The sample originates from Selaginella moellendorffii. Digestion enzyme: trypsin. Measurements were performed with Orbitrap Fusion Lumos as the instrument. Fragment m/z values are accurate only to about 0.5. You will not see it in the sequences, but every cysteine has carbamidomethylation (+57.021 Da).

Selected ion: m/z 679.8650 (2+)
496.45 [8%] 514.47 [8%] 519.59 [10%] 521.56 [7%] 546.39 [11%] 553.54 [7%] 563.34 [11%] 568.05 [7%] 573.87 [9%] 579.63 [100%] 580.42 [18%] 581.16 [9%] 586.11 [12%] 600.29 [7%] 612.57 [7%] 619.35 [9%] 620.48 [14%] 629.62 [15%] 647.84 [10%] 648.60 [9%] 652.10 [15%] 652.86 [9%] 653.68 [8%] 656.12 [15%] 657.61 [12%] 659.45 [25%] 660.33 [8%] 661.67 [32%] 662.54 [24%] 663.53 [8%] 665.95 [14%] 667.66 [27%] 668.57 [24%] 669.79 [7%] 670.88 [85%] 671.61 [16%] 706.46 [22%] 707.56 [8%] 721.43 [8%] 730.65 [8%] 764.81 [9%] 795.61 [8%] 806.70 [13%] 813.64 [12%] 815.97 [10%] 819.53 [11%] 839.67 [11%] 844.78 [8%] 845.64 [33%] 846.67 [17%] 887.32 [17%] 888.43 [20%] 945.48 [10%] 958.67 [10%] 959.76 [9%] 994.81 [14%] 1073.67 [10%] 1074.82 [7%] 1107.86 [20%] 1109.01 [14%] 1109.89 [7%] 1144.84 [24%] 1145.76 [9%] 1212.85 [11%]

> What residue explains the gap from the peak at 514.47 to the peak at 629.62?
Spacing 115.15 -> aspartate (D), residue mass 115.03.

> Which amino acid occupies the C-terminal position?
Residue: lysine (K).

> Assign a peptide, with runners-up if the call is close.
1. LTADIDALDVANK | 99%

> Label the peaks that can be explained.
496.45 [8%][b(5)-H2O+] 514.47 [8%][b(5)+] 519.59 [10%][?] 521.56 [7%][?] 546.39 [11%][y(5)+] 553.54 [7%][?] 563.34 [11%][?] 568.05 [7%][?] 573.87 [9%][?] 579.63 [100%][?] 580.42 [18%][?] 581.16 [9%][?] 586.11 [12%][?] 600.29 [7%][?] 612.57 [7%][b(6)-NH3+] 619.35 [9%][?] 620.48 [14%][?] 629.62 [15%][b(6)+] 647.84 [10%][?] 648.60 [9%][?] 652.10 [15%][?] 652.86 [9%][?] 653.68 [8%][?] 656.12 [15%][?] 657.61 [12%][?] 659.45 [25%][y(6)+] 660.33 [8%][y(6)+ isotope] 661.67 [32%][?] 662.54 [24%][?] 663.53 [8%][?] 665.95 [14%][?] 667.66 [27%][?] 668.57 [24%][?] 669.79 [7%][?] 670.88 [85%][precursor-H2O++] 671.61 [16%][?] 706.46 [22%][?] 707.56 [8%][?] 721.43 [8%][?] 730.65 [8%][y(7)+] 764.81 [9%][?] 795.61 [8%][b(8)-H2O+] 806.70 [13%][?] 813.64 [12%][b(8)+] 815.97 [10%][?] 819.53 [11%][?] 839.67 [11%][?] 844.78 [8%][?] 845.64 [33%][y(8)+] 846.67 [17%][y(8)+ isotope] 887.32 [17%][?] 888.43 [20%][?] 945.48 [10%][?] 958.67 [10%][y(9)+] 959.76 [9%][?] 994.81 [14%][?] 1073.67 [10%][y(10)+] 1074.82 [7%][y(10)+ isotope] 1107.86 [20%][?] 1109.01 [14%][?] 1109.89 [7%][?] 1144.84 [24%][y(11)+] 1145.76 [9%][y(11)+ isotope] 1212.85 [11%][b(12)+]

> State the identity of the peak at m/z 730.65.
The peak at m/z 730.65 comes from y(7)+, that is, the last 7 residues (ALDVANK), charge 1+.